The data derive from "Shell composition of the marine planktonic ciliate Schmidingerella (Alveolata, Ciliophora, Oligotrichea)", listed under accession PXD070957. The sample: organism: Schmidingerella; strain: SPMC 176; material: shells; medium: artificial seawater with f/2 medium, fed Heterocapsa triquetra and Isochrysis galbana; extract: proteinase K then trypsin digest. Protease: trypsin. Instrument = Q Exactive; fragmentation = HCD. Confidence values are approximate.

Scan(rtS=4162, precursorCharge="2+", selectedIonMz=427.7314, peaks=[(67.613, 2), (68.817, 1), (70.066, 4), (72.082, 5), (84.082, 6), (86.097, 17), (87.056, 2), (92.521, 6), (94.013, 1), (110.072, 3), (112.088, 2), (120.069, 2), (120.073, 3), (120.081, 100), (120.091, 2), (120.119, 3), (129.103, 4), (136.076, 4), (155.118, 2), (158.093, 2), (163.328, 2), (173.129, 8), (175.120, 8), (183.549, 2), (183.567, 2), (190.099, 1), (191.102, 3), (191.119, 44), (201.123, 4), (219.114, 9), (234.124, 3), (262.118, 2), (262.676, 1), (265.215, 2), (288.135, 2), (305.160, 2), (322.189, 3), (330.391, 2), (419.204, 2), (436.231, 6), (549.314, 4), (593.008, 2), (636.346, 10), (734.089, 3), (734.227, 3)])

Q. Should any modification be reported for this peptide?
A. No, there is none to report.

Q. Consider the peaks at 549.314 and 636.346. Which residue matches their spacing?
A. The gap equals 87.032 and corresponds to serine (S), which has a residue mass of 87.032.

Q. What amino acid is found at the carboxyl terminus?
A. Arginine (R)

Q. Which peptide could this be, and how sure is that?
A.
* AFSINFR, high

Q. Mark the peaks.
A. 86.097: imm. L/I; 87.056: imm. N; 112.088: imm. R-NH3; 120.081: imm. F; 158.093: y1-NH3; 173.129: internal SI-CO; 175.120: y1; 191.119: a2; 201.123: internal SI; 219.114: b2; 234.124: internal NF-CO; 262.118: internal NF; 288.135: b3-H2O; 305.160: y2-NH3; 322.189: y2; 419.204: y3-NH3; 436.231: y3; 549.314: y4; 636.346: y5

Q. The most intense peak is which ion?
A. The signal at m/z 120.081 corresponds to imm. F, namely the immonium ion of phenylalanine.

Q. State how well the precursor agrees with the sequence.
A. Calculated m/z 427.7296 implies an error of +4.2 ppm.